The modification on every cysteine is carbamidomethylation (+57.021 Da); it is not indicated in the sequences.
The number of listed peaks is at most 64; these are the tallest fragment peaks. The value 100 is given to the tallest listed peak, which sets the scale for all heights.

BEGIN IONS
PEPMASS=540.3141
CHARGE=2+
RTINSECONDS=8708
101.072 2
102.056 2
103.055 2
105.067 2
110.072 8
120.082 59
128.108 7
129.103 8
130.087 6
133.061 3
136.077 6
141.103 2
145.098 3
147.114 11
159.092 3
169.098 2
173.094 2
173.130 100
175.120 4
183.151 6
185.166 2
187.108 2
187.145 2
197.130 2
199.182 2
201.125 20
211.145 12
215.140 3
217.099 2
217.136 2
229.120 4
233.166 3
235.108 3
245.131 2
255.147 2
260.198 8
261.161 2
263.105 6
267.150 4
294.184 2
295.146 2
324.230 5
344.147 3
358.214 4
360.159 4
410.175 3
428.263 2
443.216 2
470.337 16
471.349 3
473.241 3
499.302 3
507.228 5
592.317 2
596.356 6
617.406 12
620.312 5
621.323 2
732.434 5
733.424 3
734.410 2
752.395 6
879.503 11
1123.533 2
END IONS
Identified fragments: 120.082: immonium F, 129.103: y1-H2O, 130.087: y1-NH3, 147.114: y1, 173.130: a2, 183.151: PL-CO internal, 201.125: b2, 211.145: PL internal, 217.136: FP-CO internal, 233.166: IF-CO internal, 235.108: FD-CO internal, 245.131: FP internal, 260.198: y2, 261.161: IF internal, 263.105: FD internal, 324.230: PLI internal, 358.214: FPL internal, 360.159: DFP internal, 410.175: FDF internal, 470.337: y4, 473.241: DFPL internal, 507.228: FDFP internal, 617.406: y5, 732.434: y6, 879.503: y7
Match: SIFDFPLIK
Confidence: 0.99
PTMs: none | Elemental formula: C54H82N10O13 | Theoretical neutral mass: 1078.6063 Da | Mass error: +6.8 ppm | Share of listed intensity explained: 72% | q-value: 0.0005 | Source protein: phosphoglucomutase (alpha-D-glucose-1,6-bisphosphate-dependent) (PGM2, A0A1D8PSA9) | Observed mass: 1078.614 Da

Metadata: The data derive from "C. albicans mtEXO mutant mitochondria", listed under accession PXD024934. The biological source of the sample is Candida albicans. Recorded for this sample: material: isolated mitochondria; extract: FASP trypsin digest. Peptides were produced with trypsin as the protease. Instrument and fragmentation method: LTQ Orbitrap Elite, HCD.